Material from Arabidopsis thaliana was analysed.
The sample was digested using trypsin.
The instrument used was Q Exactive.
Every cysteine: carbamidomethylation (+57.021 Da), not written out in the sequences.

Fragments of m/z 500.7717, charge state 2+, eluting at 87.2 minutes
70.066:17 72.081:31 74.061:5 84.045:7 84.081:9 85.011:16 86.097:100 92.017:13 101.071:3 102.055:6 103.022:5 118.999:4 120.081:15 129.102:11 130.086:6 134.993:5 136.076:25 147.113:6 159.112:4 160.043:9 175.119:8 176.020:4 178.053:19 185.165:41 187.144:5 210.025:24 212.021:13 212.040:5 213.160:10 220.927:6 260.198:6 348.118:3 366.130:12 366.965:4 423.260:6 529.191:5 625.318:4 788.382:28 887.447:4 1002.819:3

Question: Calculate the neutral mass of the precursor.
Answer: First m/z − 1.00728, then × 2: 999.529 Da.

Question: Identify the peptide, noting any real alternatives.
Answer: IVYSDYLK
ID confidence: 99%

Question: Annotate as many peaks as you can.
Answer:
86.097,immonium L/I
185.165,a2
72.081,immonium V
788.382,y6
136.076,immonium Y
366.130,int. YSD
129.102,y1-H2O
213.160,b2
84.081,immonium K-NH3
130.086,y1-NH3
423.260,y3
147.113,y1
260.198,y2
529.191,int. YSDY
625.318,y5
887.447,y7
348.118,int. YSD-H2O

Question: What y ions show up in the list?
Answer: y1, y2, y3, y5, y6 and y7.